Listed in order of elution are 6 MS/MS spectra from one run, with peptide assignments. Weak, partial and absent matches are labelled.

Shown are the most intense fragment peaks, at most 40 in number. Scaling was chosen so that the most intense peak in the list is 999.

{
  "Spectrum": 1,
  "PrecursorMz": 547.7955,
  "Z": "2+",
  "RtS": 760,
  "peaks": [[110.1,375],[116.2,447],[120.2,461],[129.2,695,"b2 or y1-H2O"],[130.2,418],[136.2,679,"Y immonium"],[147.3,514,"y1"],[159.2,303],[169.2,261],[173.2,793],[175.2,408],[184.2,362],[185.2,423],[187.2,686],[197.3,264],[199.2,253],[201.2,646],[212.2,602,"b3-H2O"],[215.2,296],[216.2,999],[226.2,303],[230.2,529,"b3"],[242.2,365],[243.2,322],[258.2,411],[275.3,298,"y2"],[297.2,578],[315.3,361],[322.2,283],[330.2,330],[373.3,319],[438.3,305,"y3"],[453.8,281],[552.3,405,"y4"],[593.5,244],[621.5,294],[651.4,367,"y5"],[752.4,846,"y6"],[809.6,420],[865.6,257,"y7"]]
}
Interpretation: AGTLTVNYQK
Estimated confidence: 99%
Alternatives: none

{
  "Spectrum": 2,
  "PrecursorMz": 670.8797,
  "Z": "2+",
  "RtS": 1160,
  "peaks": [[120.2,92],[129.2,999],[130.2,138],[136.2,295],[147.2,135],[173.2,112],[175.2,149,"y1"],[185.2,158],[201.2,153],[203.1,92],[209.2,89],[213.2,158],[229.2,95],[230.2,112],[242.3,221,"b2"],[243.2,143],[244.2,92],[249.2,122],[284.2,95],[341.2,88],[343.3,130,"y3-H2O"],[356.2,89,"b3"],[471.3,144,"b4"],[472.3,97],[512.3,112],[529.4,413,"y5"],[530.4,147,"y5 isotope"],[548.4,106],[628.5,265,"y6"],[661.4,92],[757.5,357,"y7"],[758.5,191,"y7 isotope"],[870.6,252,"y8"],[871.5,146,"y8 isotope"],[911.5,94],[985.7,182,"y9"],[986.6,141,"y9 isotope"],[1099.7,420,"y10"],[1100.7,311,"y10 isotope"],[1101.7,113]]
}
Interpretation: LKNDIEVPASVR
Estimated confidence: 99%
Alternatives: none

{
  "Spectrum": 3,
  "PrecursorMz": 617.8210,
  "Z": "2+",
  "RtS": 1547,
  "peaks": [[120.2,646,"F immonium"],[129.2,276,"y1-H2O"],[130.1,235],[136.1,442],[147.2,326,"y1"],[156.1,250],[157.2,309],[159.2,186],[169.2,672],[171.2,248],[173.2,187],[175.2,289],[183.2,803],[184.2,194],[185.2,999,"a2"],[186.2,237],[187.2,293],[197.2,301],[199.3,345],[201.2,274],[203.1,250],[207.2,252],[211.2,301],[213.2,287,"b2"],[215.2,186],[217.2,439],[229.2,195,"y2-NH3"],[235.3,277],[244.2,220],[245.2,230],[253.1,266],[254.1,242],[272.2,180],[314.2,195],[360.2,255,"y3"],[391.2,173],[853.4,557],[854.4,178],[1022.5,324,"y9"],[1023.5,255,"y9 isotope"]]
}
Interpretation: IVGDVDFENVK
Estimated confidence: 30%
Alternatives: something else [70%]

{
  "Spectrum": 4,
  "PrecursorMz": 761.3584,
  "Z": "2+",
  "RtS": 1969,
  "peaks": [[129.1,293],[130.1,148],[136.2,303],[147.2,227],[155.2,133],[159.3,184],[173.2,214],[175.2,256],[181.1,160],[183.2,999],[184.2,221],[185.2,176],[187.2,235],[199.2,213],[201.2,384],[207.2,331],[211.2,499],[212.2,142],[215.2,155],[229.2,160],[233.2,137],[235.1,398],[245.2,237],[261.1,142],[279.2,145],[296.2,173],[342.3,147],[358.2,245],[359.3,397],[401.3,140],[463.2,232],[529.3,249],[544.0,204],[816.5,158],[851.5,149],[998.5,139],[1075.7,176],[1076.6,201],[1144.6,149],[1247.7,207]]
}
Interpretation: no confident match

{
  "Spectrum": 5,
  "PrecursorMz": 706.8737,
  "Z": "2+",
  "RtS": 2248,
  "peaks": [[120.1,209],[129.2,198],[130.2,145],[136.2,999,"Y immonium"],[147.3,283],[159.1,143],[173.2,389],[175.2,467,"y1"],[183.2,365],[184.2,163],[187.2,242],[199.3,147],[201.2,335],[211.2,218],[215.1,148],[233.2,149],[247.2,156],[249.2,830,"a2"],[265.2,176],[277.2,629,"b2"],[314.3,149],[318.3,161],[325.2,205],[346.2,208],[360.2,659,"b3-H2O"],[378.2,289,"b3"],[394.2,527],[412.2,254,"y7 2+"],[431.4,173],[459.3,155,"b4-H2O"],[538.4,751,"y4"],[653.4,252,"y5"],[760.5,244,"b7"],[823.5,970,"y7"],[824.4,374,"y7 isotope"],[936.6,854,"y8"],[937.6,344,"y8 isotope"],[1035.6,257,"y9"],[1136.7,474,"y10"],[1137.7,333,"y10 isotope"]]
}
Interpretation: IYTVLGIDYAER
Estimated confidence: 98%
Alternatives: none

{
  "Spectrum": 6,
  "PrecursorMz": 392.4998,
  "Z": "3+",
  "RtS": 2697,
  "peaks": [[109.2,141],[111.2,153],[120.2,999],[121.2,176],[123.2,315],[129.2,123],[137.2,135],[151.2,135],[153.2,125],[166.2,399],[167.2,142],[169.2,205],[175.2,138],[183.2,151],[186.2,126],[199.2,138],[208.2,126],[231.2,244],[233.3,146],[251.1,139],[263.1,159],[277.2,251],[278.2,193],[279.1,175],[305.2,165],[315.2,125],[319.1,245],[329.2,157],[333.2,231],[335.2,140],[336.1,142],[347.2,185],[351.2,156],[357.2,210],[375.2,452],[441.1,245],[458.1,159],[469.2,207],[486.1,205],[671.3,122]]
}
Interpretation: not identified

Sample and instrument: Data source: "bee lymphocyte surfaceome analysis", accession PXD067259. Taxonomy: Apis mellifera. Hemolymph hemocytes pelleted, washed with EDTA-DPBS or EDTA-ABC, cell-surface shaving with trypsin 1 h at 37°C, supernatant further digested 16 h, Omix tip cleanup; nano LC (uPAC column) on Orbitrap Exploris 240, 60 min DDA shotgun. The sample: material: hemocytes; extract: cell-surface tryptic shaving peptides. Protein cleavage by trypsin. For these measurements the instrument was Orbitrap Exploris 240 and fragmentation was done by HCD. Fragment m/z values are accurate only to about 0.5.